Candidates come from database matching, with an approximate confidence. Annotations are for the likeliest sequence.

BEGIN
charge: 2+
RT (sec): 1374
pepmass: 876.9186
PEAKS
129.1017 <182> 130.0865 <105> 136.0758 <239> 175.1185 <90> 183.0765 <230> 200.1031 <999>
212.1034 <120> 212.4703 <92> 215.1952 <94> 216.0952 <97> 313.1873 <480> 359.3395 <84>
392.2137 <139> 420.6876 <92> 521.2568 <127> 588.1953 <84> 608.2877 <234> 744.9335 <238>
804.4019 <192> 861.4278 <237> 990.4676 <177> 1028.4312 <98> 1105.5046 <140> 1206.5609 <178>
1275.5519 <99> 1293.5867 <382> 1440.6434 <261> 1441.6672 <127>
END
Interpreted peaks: y4 (392.2137), y5 (521.2568), y6 (608.2877), y8 (804.4019), y9 (861.4278), y10 (990.4676), y11 (1105.5046), y12 (1206.5609), y13 (1293.5867), y14 (1440.6434), b2 (200.1031), b3 (313.1873), y1-H2O (129.1017), y1-NH3 (130.0865), y13-H2O (1275.5519), b2-NH3 (183.0765)
Hits:
- AQLFSTDEGPVSESASK (99%)
Modified residues: none
Chemical formula: C74H117N19O30
Error: +0.7 ppm
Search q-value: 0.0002
Protein: Rhoptry protein ROP12 (BN1205_045220, B9QFH2)
Measured neutral mass: 1751.823 Da
Residues whose order the peaks leave open: A1-Q2, P10-V11, S14-K17

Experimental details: Taxonomy: Toxoplasma gondii RH. Sample details: strain: RH TIR1; material: tachyzoites grown in human foreskin fibroblasts; genotype: VMP1 auxin-inducible degron, HA-tagged; treatment: no auxin (IAA); time: 48 h post-infection; extract: anti-HA immunoprecipitate. Proteolysis: trypsin. Fragmentation was carried out by HCD, with Q Exactive HF as the instrument.